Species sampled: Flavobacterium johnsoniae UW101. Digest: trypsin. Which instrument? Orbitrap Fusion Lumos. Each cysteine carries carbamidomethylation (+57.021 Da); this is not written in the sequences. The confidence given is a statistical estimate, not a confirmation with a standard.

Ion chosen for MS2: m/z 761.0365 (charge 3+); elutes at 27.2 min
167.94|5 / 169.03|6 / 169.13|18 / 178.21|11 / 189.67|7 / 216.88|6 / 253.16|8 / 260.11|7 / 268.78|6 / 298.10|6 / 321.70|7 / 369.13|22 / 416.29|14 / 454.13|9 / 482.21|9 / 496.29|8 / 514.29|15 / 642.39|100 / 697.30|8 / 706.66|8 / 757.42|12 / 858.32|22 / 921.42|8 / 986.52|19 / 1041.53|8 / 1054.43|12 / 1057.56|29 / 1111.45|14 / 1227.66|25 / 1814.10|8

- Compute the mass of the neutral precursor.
  Mass (neutral) 2280.088 Da, computed as (m/z − 1.00728) × 3.

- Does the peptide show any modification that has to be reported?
  Yes, it is modified: deamidation on N5.

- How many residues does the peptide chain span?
  It has 20 residues.

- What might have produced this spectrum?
  ACHLN[+0.9840]TCPVGIATQDPELRK (prob. 95%)

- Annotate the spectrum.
  298.10 (CH internal); 321.70 (y5^2); 369.13 (b3); 416.29 (y3); 482.21 (b4); 496.29 (PELR internal); 642.39 (y5); 757.42 (y6); 858.32 (b7); 986.52 (y8); 1054.43 (b9); 1057.56 (y9); 1111.45 (b10); 1227.66 (y11)

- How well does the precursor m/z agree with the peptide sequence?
  The calculated m/z equals 761.0403; accordingly, the error equals -5.0 ppm.